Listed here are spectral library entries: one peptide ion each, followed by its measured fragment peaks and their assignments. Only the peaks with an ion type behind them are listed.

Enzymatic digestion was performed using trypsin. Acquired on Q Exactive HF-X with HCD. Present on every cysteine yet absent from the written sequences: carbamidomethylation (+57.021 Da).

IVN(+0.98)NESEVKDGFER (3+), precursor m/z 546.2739
BEGIN PEAKS
102.057 = 596 imm E
175.121 = 2543 y1
185.168 = 7919 a2
187.111 = 742 internal VN(+0.98)-CO
201.126 = 1034 internal EV-CO
213.163 = 1806 b2
215.106 = 1407 internal VN(+0.98)
226.121 = 709 y3^2+
229.121 = 1410 internal EV
230.081 = 1317 internal N(+0.98)N
244.098 = 718 internal NE
328.189 = 821 b3
359.126 = 690 internal N(+0.98)NE
508.259 = 1980 y4
533.769 = 1042 y9^2+
598.292 = 599 y10^2+
623.287 = 1730 y5
655.313 = 2024 y11^2+
703.825 = 889 y12-H2O^2+
704.312 = 1225 y12-NH3^2+
712.828 = 10000 y12^2+
751.383 = 1892 y6
762.362 = 3048 y13^2+
850.454 = 1318 y7
979.500 = 911 y8
1066.537 = 1424 y9
END PEAKS
Confidence: 95%